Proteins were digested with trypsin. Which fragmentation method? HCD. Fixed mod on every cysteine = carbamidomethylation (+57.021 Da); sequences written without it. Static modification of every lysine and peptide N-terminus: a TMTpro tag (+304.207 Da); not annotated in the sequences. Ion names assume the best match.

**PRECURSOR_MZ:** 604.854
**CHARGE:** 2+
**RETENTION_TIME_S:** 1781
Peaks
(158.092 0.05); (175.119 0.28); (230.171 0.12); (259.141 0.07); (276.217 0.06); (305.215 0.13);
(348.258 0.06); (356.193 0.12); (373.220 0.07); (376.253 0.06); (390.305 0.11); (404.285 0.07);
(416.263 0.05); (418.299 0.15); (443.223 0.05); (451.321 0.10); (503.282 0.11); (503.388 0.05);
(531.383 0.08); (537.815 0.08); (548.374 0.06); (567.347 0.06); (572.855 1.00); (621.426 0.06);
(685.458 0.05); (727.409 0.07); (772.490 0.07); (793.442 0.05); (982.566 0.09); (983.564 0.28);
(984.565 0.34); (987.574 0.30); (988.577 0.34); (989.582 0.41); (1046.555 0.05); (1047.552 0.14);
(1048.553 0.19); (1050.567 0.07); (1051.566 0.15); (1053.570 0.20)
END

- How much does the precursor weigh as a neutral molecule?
  That works out to 1207.693 Da: (m/z − 1.00728) × 2.

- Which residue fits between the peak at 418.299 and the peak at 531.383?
  Observed 113.084, residue mass 113.084, matched to leucine or isoleucine (L/I).

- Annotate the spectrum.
  y(1) = 175.119; y(3) = 373.220; b(1) = 418.299; b(2) = 531.383; y(1)-NH3 = 158.092; y(2)-NH3 = 259.141; y(3)-NH3 = 356.193; y(4)-NH3 = 443.223; y(7)-CH4SO = 727.409; b(4)-CH4SO = 685.458; b(5)-CH4SO = 772.490; a(1) = 390.305; a(2) = 503.388; precursor-CH4SO²⁺ = 572.855; whole tag = 305.215

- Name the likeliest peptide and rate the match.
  {"LLM[Oxidation]ASPTR": 0.98}

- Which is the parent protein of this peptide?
  Importin-4 (IPO4, Q8TEX9), residues 968 to 975.

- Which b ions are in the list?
  b1 and b2.

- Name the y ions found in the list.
  y1 and y3.

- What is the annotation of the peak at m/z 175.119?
  The identity of the m/z 175.119 peak is y(1): the last residue (R), charge 1+.